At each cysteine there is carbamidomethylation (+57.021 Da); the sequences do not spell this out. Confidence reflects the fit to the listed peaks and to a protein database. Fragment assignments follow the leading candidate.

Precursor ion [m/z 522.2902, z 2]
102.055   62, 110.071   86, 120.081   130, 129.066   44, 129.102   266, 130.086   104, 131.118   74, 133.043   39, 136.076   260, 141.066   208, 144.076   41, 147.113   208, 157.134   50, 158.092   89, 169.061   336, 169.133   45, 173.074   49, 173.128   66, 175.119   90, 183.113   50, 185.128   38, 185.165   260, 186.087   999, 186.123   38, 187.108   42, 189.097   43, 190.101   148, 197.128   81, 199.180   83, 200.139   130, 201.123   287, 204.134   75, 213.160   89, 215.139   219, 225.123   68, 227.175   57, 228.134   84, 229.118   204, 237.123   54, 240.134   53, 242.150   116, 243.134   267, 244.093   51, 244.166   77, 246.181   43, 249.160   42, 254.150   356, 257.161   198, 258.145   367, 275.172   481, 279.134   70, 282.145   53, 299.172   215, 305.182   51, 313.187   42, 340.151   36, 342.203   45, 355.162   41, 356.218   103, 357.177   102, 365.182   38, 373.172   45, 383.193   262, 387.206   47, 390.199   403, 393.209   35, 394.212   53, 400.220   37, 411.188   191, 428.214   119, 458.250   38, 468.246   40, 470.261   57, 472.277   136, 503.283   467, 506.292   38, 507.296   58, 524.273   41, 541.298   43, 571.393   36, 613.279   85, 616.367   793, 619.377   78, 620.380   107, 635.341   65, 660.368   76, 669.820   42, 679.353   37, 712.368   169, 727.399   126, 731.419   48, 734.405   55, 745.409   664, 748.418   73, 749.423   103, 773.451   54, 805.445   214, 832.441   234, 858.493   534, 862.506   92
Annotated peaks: 147.113 (y1 +K); 275.172 (y2 +Q); 390.199 (y3 +D); 503.283 (y4 +I); 616.367 (y5 +I); 745.409 (y6 +E); 858.493 (y7 +L); 186.087 (b2 +AN); 299.172 (b3 +L); 428.214 (b4 +E); 541.298 (b5 +I); 129.102 (y1-H2O); 130.086 (y1-NH3); 257.161 (y2-H2O); 258.145 (y2-NH3); 373.172 (y3-NH3); 727.399 (y6-H2O); 169.061 (b2-NH3); 282.145 (b3-NH3); 411.188 (b4-NH3); 524.273 (b5-NH3); 158.092 (a2); 400.220 (a4); 199.180 (II-CO internal); 200.139 (NL-CO internal); 201.123 (ID-CO internal); 215.139 (LE-CO internal); 225.123 (LE-H2O internal); 227.175 (II internal); 228.134 (NL internal); 229.118 (ID internal); 243.134 (LE internal); 244.093 (DQ internal); 342.203 (IID internal); 356.218 (LEI internal); 357.177 (NLE internal); 470.261 (NLEI internal); 102.055 (immonium E)
Plausible peptides:
* ANLEIIDQK [0.99]
Modifications: none | Theoretical neutral mass: 1042.5659 Da | Matched intensity: 62% | Bonds covered: 7 of 8 | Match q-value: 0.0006 | Neutral mass: 1042.566 Da

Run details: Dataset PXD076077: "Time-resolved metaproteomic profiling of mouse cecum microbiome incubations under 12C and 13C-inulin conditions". Cecal microbial cells incubated anaerobically at 37 °C in 10-fold diluted Gifu medium with 4 g/l inulin or U-13C-inulin; proteins trypsin-digested; label-free DDA LC-MS/MS on Orbitrap Fusion. The peptides come from proteins digested with trypsin. Mass spectrometer: Orbitrap Fusion. Fragmentation method: HCD.